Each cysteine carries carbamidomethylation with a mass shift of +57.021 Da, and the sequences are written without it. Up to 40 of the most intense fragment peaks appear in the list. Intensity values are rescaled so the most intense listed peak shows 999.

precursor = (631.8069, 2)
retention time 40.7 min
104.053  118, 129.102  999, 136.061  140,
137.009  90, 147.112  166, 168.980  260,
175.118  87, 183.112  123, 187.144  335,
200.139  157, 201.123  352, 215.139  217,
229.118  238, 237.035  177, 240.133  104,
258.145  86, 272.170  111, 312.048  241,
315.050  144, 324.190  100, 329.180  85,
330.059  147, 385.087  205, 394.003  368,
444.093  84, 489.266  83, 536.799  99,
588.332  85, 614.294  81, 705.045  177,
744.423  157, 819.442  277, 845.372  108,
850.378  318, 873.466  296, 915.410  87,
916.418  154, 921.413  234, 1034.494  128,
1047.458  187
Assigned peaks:
y1 +K: 147.112
y8: 850.378
y9 +A: 921.413
y10 +L: 1034.494
b2 +EV: 229.118
y1-H2O: 129.102
y2-H2O: 258.145
b3-H2O: 324.190
a2: 201.123
LAGS internal: 329.180
Proposed peptide: EVLAGSETAEEK
P(correct): 90%
PTMs: none | Formula: C52H87N13O23 | Calculated mass: 1261.6038 Da | Share of listed intensity explained: 36% | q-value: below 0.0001

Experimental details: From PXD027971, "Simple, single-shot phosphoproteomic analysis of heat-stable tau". Species listed for the study: Macaca mulatta and Rattus norvegicus. Recorded for this sample: material: dorsolateral prefrontal cortex; time: 25.3 years of age; age group: aged; extract: heat-stable fraction, total lysate (unenriched). The peptides come from proteins digested with trypsin. Acquisition instrument: Q Exactive.